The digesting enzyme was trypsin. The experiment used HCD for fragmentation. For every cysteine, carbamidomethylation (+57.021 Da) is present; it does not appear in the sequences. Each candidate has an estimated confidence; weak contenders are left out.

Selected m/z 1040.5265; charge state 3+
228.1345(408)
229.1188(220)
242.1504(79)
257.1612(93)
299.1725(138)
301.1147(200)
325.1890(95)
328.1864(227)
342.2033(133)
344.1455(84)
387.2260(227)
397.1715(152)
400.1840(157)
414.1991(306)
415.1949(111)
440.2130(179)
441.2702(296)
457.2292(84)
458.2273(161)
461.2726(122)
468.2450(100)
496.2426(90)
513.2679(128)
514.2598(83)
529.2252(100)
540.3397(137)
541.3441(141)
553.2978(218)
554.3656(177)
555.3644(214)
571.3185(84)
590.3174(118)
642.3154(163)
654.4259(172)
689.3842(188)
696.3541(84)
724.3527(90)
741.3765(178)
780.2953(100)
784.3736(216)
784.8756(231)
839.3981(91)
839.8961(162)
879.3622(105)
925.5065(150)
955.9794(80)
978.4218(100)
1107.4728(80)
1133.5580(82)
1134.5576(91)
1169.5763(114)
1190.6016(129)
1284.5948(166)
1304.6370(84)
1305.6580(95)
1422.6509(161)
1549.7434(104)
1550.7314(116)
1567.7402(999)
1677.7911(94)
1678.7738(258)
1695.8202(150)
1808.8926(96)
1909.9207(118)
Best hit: LNADVEVIDLQTIQPWDEDHVVESVQK
Certainty: 0.99
Competing matches: none in contention
PTMs: none; Calculated monoisotopic mass: 3118.5459 Da; Precursor mass error: +3.8 ppm; Backbone bonds with an ion: 17 of 26; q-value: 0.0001; Observed mass: 3118.558 Da
Ions assigned: 1567.7402 -> y13, 228.1345 -> b2, 414.1991 -> b4, 441.2702 -> VEVI internal, 1678.7738 -> y14-NH3, 784.8756 -> y13^2 13C, 328.1864 -> VEV internal, 229.1188 -> VE internal, 784.3736 -> y13^2, 301.1147 -> NAD internal, 689.3842 -> y6, 741.3765 -> b7, 1284.5948 -> y11, 642.3154 -> b6, 839.8961 -> y14-NH3^2, 458.2273 -> DLQT internal, 400.1840 -> NADV internal, 397.1715 -> b4-NH3, 925.5065 -> y8, 1695.8202 -> y14, 299.1725 -> b3, 342.2033 -> EVI internal, 513.2679 -> b5, 461.2726 -> y4, 590.3174 -> y5, 1909.9207 -> y16, 1550.7314 -> y13-NH3, 1169.5763 -> y10, 1549.7434 -> y13-H2O, 780.2953 -> PWDEDH internal, 1808.8926 -> y15, 1677.7911 -> y14-H2O, 257.1612 -> y2-H2O, 839.3981 -> y14-H2O^2, 724.3527 -> b7-NH3, 496.2426 -> b5-NH3, 457.2292 -> EVID internal, 344.1455 -> DVE internal, 1133.5580 -> y19^2, 242.1504 -> LQ internal